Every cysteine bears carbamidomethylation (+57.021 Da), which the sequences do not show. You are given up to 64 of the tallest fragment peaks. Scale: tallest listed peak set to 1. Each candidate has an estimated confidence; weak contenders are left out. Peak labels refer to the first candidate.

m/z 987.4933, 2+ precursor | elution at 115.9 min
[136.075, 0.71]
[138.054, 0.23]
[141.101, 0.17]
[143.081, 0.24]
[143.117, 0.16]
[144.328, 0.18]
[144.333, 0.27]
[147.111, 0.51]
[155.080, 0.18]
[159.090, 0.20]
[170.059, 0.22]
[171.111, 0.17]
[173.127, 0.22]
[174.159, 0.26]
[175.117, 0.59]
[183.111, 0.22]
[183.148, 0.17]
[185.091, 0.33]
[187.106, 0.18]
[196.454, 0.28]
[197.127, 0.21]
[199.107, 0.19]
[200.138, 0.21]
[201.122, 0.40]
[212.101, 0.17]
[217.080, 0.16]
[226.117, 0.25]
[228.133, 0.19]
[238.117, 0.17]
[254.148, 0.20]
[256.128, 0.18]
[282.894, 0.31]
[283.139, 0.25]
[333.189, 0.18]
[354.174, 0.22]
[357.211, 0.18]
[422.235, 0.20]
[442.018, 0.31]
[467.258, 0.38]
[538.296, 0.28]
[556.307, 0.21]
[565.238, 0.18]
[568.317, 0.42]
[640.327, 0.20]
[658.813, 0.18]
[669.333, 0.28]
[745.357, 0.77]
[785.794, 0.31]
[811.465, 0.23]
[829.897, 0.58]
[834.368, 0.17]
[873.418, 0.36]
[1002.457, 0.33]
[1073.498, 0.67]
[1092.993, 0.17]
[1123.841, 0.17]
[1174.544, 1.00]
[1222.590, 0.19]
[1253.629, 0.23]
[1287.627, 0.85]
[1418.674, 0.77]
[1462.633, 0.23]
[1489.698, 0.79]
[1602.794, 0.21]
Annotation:
1174.544	y10
1287.627	y11
1489.698	y13
745.357	y6
1418.674	y12
1073.498	y9
175.117	y1
467.258	b6-H2O
873.418	y7
1002.457	y8
669.333	b8-H2O
538.296	b7-H2O
226.117	internal QP
143.081	b2
354.174	b5-H2O
556.307	b7
1602.794	y14
Candidates, best first:
#1 AAAGTLAMLTAEQPELCAR (confidence 99%)
Modified residues: only the fixed ones | Formula: C82H140N24O28S2 | Precursor error: +0.5 ppm | Cleavages seen: 11 of 18 | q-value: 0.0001 | Species: Sparus aurata | Order taken from the database: A3-T5, P14-A18

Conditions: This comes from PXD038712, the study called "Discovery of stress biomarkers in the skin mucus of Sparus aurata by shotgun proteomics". The sample derives from Sparus aurata. The sample: material: skin mucus; treatment: hypoxia. The peptides result from digestion with trypsin. Recorded on Q Exactive.